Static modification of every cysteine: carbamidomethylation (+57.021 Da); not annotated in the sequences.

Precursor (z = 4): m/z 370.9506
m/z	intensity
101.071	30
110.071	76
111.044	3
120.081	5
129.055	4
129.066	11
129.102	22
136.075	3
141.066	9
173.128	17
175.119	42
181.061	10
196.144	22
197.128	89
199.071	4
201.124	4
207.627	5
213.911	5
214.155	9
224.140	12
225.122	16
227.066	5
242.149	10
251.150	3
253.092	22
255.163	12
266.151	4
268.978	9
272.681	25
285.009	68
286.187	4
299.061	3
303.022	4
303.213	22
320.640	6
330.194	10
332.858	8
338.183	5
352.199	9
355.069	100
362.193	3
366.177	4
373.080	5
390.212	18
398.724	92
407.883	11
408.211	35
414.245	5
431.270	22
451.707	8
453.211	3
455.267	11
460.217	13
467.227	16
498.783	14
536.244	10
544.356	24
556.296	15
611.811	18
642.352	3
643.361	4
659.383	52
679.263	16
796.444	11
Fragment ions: 175.119 (y1); 303.213 (y2); 431.270 (y3); 544.356 (y4); 272.681 (y4(2+)); 659.383 (y5); 330.194 (y5(2+)); 796.444 (y6); 398.724 (y6(2+)); 266.151 (y6(3+)); 455.267 (y7(2+)); 498.783 (y8(2+)); 332.858 (y8(3+)); 556.296 (y9(2+)); 242.149 (b2); 286.187 (y2-NH3); 414.245 (y3-NH3); 207.627 (y3-NH3(2+)); 642.352 (y5-NH3); 390.212 (y6-NH3(2+)); 611.811 (y10-NH3(2+)); 224.140 (b2-H2O); 225.122 (b2-NH3); 352.199 (b3-H2O); 467.227 (b4-H2O); 460.217 (b8-H2O(2+)); 101.071 (a1); 214.155 (a2); 173.128 (int(SL-CO)); 201.124 (int(SL)); 251.150 (int(LH)); 253.092 (int(HD)); 338.183 (int(SLH)); 366.177 (int(LHD)); 453.211 (int(DSLH)); 110.071 (imm. H)
Peptide: QLQDSLHDLQKR
Reliability: 99%
Molecular formula: C62H105N21O21 | Theoretical neutral mass: 1479.7794 Da | Precursor mass error: -4.1 ppm | Backbone bonds with an ion: 10 of 11 | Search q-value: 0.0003 | Species: Mus musculus | Neutral mass: 1479.773 Da

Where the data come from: The sample was taken from Mus musculus. The digestion used trypsin. For these measurements the instrument was Q Exactive.